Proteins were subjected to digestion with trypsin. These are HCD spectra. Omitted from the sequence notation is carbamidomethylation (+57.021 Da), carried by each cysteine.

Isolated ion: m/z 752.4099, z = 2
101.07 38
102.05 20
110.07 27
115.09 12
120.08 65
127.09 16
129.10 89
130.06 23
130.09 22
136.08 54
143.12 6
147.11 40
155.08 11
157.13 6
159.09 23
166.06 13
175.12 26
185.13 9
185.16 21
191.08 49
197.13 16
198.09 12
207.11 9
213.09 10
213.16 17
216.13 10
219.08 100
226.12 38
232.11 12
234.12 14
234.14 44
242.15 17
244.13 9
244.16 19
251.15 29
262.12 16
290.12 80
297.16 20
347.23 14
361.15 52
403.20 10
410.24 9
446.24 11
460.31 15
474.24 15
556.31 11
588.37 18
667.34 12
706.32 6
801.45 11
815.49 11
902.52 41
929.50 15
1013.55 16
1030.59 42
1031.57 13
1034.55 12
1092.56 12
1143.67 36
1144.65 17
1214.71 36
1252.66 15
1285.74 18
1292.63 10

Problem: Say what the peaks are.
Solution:
ion	m/z
y1	147.11
y2	234.14
y3	347.23
y4	460.31
y5	588.37
y7	815.49
y8	902.52
y9	1030.59
y10	1143.67
y11	1214.71
y12	1285.74
b2	219.08
b3	290.12
b4	361.15
b5	474.24
y1-H2O	129.10
y1-NH3	130.09
y2-H2O	216.13
y9-NH3	1013.55
b2-CH4SO	155.08
b3-CH4SO	226.12
b4-CH4SO	297.16
b5-CH4SO	410.24
b12-H2O	1252.66
a2	191.08
a3	262.12
a5	446.24
int AL-CO	157.13
int AL	185.13
int LQ	242.15
imm(Q)	101.07

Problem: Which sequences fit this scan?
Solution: M[Oxidation]AAALQSNIQLISK 90%

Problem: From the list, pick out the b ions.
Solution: b2, b3, b4 and b5.

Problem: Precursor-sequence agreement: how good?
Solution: Error -4.9 ppm vs. calculated m/z 752.4136.

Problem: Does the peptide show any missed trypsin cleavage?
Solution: It has none.

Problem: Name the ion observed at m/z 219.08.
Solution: Peak at m/z 219.08, assigned b2: the first 2 residues (MA), charge 1+.